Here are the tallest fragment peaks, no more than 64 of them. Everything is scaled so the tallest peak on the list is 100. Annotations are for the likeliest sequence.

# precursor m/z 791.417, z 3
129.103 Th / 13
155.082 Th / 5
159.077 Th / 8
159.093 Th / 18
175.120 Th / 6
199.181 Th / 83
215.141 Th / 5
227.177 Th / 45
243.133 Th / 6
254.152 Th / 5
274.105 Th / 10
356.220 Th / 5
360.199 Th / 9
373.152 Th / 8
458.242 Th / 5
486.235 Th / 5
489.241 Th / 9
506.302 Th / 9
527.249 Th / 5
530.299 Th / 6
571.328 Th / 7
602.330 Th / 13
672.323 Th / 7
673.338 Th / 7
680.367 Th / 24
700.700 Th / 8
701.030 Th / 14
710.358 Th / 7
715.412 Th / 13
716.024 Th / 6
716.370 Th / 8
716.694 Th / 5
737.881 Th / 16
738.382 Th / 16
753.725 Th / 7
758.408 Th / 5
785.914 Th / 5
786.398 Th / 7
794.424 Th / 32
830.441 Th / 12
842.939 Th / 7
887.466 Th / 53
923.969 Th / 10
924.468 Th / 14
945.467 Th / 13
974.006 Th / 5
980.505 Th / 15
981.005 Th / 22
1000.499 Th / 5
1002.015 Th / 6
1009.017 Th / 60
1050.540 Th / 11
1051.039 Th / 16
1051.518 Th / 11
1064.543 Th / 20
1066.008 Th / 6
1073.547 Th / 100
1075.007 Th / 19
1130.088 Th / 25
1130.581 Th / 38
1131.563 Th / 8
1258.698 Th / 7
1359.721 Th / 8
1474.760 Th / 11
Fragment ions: y1 (175.120), y3 (360.199), y4 (489.241), y5 (602.330), y6 (715.412), y7 (830.441), y8 (945.467), y12 (1359.721), y12++ (680.367), y13 (1474.760), y13++ (737.881), y14++ (794.424), y15++ (887.466), y16++ (980.505), y17++ (1009.017), y18+++ (716.024), y19++ (1130.088), y19+++ (753.725), b2 (227.177), b3 (356.220), y14-NH3++ (785.914), y17-NH3++ (1000.499), y18-H2O++ (1064.543), a2 (199.181), TG internal (159.077), LE-CO internal (215.141), LE internal (243.133), DTG internal (274.105), EGW internal (373.152), LEGW internal (486.235), imm. W (159.093), y13++ isotope (738.382), y16++ isotope (981.005), y19++ isotope (1130.581)
Best match: ILEGWWLDTGKKDDILEANR
Est. probability: 99%
Modified residues: none | Monoisotopic mass: 2371.2172 Da | Bond coverage: 15 of 19 | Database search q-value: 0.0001 | Precursor neutral mass: 2371.229 Da | Residues whose order the peaks leave open: T9-K12, A18-N19

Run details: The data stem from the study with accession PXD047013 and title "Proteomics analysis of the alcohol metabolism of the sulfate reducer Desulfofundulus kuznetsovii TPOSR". Material from Desulfofundulus sp. TPOSR was analysed. Conditions of this sample: strain: TPOSR (DSM 110707); genome: GCF_011393055.1; material: cells; treatment: lactate (20 mM) as electron donor; time: mid-exponential phase. The proteins underwent trypsin digestion. MS2 spectra: HCD, acquired on Orbitrap Exploris 480.